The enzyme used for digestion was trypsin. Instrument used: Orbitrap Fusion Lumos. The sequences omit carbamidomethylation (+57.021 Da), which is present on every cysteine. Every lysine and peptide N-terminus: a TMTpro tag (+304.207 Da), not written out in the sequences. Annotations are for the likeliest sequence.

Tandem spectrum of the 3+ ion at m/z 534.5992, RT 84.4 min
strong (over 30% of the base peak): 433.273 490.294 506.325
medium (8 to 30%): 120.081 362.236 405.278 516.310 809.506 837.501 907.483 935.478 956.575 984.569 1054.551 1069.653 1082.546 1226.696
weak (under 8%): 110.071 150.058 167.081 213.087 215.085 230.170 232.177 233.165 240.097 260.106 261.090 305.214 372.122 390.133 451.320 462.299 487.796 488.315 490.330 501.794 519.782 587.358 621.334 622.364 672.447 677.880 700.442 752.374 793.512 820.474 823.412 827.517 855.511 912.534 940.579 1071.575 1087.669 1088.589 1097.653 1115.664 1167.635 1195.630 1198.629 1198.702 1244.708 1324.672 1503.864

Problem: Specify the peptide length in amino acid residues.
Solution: Number of residues: 10.

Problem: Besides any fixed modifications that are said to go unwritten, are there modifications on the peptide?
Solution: Yes. To report: phosphorylation on S3.

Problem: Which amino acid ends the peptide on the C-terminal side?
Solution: Residue: methionine (M).

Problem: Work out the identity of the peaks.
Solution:
ion	m/z
y1	150.058
b5	935.478
b6	1082.546
b7	1195.630
b8	1324.672
y2-H2O	260.106
y2-NH3	261.090
y3-NH3	390.133
b3-H3PO4	587.358
b4-H3PO4	700.442
b5-H3PO4	837.501
b6-H3PO4	984.569
b7-H3PO4	1097.653
b8-H3PO4	1226.696
b9-H3PO4^2	677.880
a5	907.483
a6	1054.551
a7	1167.635
H immonium	110.071
F immonium	120.081
cleaved tag	305.214

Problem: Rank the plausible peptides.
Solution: RGS[Phospho]LHFIEQM
Assignment confidence: 0.98

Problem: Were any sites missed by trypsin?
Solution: 1 left uncut: after R1.